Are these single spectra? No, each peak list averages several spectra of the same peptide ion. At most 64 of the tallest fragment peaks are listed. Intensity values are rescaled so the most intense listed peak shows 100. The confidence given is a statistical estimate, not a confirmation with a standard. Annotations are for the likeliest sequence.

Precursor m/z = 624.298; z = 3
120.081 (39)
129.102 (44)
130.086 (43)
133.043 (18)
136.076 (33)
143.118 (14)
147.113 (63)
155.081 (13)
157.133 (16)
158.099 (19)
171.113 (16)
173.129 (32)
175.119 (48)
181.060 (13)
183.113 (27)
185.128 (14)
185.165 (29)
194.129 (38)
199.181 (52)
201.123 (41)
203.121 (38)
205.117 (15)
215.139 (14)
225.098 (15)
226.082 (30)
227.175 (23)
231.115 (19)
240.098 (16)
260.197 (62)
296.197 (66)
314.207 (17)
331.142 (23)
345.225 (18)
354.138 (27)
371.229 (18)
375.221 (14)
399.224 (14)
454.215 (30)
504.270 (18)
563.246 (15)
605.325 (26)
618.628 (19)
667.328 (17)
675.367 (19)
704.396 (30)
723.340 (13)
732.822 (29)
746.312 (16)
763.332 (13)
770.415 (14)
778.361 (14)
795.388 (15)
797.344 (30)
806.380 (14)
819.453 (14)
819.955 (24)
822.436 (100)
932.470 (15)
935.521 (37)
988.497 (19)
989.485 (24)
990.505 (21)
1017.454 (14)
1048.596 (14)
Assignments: 129.102 -> y(1)-H2O, 130.086 -> y(1)-NH3, 136.076 -> imm Y, 147.113 -> y(1), 225.098 -> b(2)-H2O, 226.082 -> b(2)-NH3, 260.197 -> y(2), 354.138 -> b(3)-NH3, 371.229 -> y(3)-H2O, 504.270 -> y(4), 618.628 -> p-NH3 3+, 667.328 -> y(5), 723.340 -> b(6)-H2O, 778.361 -> y(6)-NH3, 795.388 -> y(6), 806.380 -> y(13)-NH3 2+, 1017.454 -> y(8)
Putative IDs: {"QNQLEQLAEQYDELK with a sodium ion in place of a proton (+21.982 Da); the site is not settled": "90%"}

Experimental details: Material from Escherichia coli was analysed. Peptide fragmentation: HCD.